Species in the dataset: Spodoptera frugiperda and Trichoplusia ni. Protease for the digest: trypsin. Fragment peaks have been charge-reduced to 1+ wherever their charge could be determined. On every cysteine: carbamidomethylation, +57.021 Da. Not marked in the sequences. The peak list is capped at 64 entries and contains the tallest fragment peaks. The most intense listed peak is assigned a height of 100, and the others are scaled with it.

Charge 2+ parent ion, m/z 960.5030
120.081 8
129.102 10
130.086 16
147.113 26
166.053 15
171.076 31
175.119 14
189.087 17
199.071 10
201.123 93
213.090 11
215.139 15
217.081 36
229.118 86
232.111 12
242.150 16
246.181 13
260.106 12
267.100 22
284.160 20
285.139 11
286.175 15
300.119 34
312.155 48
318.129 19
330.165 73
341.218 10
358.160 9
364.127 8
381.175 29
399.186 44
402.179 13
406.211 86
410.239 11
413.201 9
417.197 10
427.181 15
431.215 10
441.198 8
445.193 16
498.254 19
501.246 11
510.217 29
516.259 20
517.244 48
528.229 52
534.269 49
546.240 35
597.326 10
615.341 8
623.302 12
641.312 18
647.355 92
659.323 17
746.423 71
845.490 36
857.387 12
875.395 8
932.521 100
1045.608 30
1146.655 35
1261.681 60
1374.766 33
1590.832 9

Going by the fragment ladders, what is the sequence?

The uncharged mass of the precursor at m/z 960.5030 (2+) is 1918.991 Da.

The y ladder begins at 19.018 (water plus a proton) and is read from the C-terminus:
y1 147.113: +128.095 = K
y2 246.181: +99.068 = V
y3 406.211: +160.030 = C(+57.02)
y4 534.269: +128.058 = Q
y5 647.355: +113.086 = L/I
y6 746.423: +99.068 = V
y7 845.490: +99.067 = V
y8 932.521: +87.031 = S
y9 1045.608: +113.087 = L/I
y10 1146.655: +101.047 = T
y11 1261.681: +115.026 = D
y12 1374.766: +113.085 = L/I
y14 1590.832: +216.066 = a mass that would fit D + T, or E + S
Step from the last y ion to MH+: 329.17 = unidentified residues

Stepping through the b ions from the N-terminus, beginning from a proton (1.007):
b2 229.118: +228.111 = a mass that would fit D + L/I, or E + V, or M + P
b3 330.165: +101.047 = T
b4 417.197: +87.032 = S
b5 546.240: +129.043 = E
b6 659.323: +113.083 = L/I
b8 875.395: +216.072 = a mass that would fit D + T, or E + S

Result: [gap 228.111]TSELDTLSVVLQCVK, incomplete where a mass is shown. Read L as L or I.

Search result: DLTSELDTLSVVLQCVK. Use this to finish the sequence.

DL weighs 228.111, for the gap of 228.111.
Whole peptide: calculated 1918.992 Da, measured 1918.991.

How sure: 99%
Matched peaks:
129.102 → y1-H2O+
130.086 → y1-NH3+
147.113 → y1+
171.076 → int TS-H2O
189.087 → int TS
199.071 → int SE-H2O
201.123 → a2+
215.139 → int LT
217.081 → int SE
229.118 → b2+
232.111 → int CV-CO
242.150 → int LQ
246.181 → y2+
260.106 → int CV
286.175 → int SVV
300.119 → int TSE-H2O
312.155 → b3-H2O+
318.129 → int TSE
330.165 → b3+
341.218 → int VLQ
358.160 → int ELD
399.186 → b4-H2O+
402.179 → int LQC
406.211 → y3+
417.197 → b4+
431.215 → int LTSE
445.193 → int SELD
501.246 → int VLQC
516.259 → y4-H2O+
517.244 → y4-NH3+
528.229 → b5-H2O+
534.269 → y4+
546.240 → b5+
641.312 → b6-H2O+
647.355 → y5+
659.323 → b6+
746.423 → y6+
845.490 → y7+
857.387 → b8-H2O+
875.395 → b8+
932.521 → y8+
1045.608 → y9+
1146.655 → y10+
1261.681 → y11+
1374.766 → y12+
1590.832 → y14+